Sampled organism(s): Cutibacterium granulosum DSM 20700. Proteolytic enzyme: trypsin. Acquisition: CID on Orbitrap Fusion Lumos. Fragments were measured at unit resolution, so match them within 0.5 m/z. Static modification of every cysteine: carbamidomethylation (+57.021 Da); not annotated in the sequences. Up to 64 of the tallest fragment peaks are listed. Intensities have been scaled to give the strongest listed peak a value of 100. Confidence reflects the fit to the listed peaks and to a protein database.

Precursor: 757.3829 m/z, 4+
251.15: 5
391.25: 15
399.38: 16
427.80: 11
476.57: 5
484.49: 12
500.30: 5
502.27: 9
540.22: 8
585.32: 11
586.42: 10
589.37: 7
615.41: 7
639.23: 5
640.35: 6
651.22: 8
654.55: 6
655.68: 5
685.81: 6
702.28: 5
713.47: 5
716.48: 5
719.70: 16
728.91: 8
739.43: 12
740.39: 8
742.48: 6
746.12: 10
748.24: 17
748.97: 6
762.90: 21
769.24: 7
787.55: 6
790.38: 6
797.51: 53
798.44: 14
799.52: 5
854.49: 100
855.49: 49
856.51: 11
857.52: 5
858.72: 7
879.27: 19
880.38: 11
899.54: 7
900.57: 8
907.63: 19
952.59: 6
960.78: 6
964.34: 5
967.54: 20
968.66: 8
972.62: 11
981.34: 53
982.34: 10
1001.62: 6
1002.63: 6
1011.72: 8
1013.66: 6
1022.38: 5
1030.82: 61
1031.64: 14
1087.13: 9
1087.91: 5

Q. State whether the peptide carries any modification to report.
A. Yes, it has oxidation on M18.

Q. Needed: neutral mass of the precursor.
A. It comes to 3025.502 Da, via (m/z − 1.00728) × 4.

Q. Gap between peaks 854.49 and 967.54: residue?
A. A difference of 113.05 is observed; it matches leucine or isoleucine (L/I), residue mass 113.08.

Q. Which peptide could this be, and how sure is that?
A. KAEFLPESVVAEHVGYGM(ox)VLGPDGHPFK
Probability correct: 0.99

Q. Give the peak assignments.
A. 391.25 y3, 585.32 y5, 854.49 y8, 427.80 y8²⁺, 967.54 y9, 484.49 y9²⁺, 746.12 y14²⁺, 1013.66 y19²⁺, 589.37 b5, 1001.62 b9, 879.27 b16²⁺, 907.63 b17²⁺, 981.34 b18²⁺, 1030.82 b19²⁺, 1087.13 b20²⁺, 399.38 y7²⁺ or b7-H2O²⁺, 797.51 y7 or b15²⁺, 855.49 y8 isotope, 968.66 y9 isotope

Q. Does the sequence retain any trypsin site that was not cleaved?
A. No cut occurred after K1, so the count is 1.

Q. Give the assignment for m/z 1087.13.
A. Assignment for m/z 1087.13: b20²⁺, i.e. the first 20 residues (KAEFLPESVVAEHVGYGMVL), charge 2+.

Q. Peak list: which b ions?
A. b5, b9, b16, b17, b18, b19 and b20.

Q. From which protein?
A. Arginine--tRNA ligase (argS, A0A9X5LTM4), residues 370 to 397.